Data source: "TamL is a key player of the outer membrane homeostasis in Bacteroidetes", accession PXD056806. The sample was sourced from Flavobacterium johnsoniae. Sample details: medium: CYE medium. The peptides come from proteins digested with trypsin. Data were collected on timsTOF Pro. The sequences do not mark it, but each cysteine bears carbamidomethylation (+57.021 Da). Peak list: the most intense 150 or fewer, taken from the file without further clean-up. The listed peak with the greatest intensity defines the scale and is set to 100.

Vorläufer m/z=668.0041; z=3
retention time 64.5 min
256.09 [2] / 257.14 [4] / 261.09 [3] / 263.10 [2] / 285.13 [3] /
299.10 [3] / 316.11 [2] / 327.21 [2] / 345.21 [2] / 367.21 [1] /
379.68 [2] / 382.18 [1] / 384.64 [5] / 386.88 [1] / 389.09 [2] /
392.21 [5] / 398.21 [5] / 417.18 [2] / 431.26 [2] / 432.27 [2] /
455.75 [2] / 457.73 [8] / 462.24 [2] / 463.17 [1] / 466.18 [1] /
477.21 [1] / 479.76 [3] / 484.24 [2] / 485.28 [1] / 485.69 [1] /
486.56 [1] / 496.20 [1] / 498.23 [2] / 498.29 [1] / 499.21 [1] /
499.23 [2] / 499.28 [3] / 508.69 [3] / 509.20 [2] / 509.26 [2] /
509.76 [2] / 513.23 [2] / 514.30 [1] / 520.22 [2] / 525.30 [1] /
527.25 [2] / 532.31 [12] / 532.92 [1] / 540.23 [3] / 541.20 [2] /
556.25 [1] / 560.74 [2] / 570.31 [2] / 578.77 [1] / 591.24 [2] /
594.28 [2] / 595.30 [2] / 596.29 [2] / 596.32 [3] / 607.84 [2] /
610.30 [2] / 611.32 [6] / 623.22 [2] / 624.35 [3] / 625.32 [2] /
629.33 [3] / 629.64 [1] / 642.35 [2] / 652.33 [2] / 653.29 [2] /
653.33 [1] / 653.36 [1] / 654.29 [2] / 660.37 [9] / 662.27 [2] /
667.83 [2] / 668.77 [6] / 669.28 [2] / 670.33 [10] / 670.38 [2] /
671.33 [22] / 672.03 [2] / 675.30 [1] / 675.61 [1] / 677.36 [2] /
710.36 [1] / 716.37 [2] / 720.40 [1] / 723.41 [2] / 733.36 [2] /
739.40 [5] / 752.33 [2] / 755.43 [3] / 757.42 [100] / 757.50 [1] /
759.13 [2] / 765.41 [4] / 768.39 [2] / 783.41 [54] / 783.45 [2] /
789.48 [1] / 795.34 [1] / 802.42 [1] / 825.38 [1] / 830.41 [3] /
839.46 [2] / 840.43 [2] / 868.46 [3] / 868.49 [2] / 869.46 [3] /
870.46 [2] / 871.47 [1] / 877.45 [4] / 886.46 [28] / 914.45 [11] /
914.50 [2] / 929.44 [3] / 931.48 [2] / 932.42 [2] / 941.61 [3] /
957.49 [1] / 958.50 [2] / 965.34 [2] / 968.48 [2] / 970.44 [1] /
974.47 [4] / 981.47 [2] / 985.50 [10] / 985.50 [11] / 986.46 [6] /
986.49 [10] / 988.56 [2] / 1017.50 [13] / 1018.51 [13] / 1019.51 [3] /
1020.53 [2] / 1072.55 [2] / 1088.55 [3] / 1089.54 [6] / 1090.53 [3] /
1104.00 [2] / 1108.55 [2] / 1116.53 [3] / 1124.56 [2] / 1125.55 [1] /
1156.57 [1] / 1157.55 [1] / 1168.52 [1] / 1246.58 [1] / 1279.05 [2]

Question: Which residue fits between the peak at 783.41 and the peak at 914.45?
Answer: The distance between the peaks is 131.04, which fits the residue mass of methionine (M), 131.04.

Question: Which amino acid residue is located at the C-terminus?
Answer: Lysine (K).

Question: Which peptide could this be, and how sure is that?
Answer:
- HFLQSGLMAMEPQTGNIK	near certain

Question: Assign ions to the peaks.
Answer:
y7 757.42
b7 783.41
y8 886.46
y9 1017.50
y5 532.31
b8 914.45
b6 670.33
b9 985.50
y6 660.37
b8(2+) 457.73
PQTGNI internal 611.32
b3 398.21
b7(2+) 392.21
y7-H2O 739.40
b7-H2O 765.41
a2 257.14
b10 1116.53
y10 1088.55
y8-H2O 868.46
y8-H2O+i 869.46
ME internal 261.09
b2 285.13
y4 431.26
y9(2+) 509.26
b9-H2O(2+) 484.24
PQTGN internal 498.23
b6-NH3 653.29
y8-H2O+2i 870.46
y6-H2O 642.35
b5-H2O 595.30
b6-H2O 652.33
y11(2+) 610.30
y9(2+)+i 509.76
b9-NH3 968.48
b5-NH3 596.29
b6-NH3+i 654.29
y8-H2O+3i 871.47
b6-H2O+i 653.33
a9 957.49
y5-H2O 514.30
MAME internal 463.17

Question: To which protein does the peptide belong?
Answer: Penicillin-binding protein 1A (mrcA, Q8KRN9), residues 421 to 438 (other genes whose proteins hold it: 1).

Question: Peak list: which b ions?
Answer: b2, b3, b6, b7, b8, b9 and b10.

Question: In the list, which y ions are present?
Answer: y4, y5, y6, y7, y8, y9, y10 and y11.

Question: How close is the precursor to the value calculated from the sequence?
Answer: We calculate m/z 668.0010, so the error is +4.6 ppm.